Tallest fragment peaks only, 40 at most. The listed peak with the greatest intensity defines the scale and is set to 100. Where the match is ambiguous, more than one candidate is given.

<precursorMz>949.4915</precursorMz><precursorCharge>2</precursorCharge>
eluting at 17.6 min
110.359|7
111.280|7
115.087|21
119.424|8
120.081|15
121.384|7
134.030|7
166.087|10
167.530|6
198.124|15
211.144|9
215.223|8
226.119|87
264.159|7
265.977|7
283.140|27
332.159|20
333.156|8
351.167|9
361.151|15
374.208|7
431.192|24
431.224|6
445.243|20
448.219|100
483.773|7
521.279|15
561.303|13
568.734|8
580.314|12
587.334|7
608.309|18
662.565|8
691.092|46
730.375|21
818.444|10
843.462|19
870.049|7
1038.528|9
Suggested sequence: SPFLYPLYGLGELPQGF
ID confidence: 0.99
Elemental formula: C94H132N18O24
Precursor error: +1.2 ppm
Bonds covered: 9 of 16
Neutral mass: 1896.968 Da
Ions assigned:
110.359|7 = ?
111.280|7 = ?
115.087|21 = ?
119.424|8 = ?
120.081|15 = imm(F)
121.384|7 = ?
134.030|7 = ?
166.087|10 = y1+
167.530|6 = ?
198.124|15 = ?
211.144|9 = ?
215.223|8 = ?
226.119|87 = ?
264.159|7 = ?
265.977|7 = ?
283.140|27 = int PQG
332.159|20 = b3+
333.156|8 = y3-H2O+
351.167|9 = y3+
361.151|15 = ?
374.208|7 = int LYP
431.192|24 = y4-NH3+
431.224|6 = ?
445.243|20 = b4+
448.219|100 = y4+
483.773|7 = ?
521.279|15 = int PFLY
561.303|13 = y5+
568.734|8 = ?
580.314|12 = a5+
587.334|7 = ?
608.309|18 = b5+
662.565|8 = ?
691.092|46 = ?
730.375|21 = ?
818.444|10 = b7+
843.462|19 = ?
870.049|7 = ?
1038.528|9 = b9+

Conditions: Protein cleavage by trypsin. MS/MS acquired on Orbitrap Exploris 240.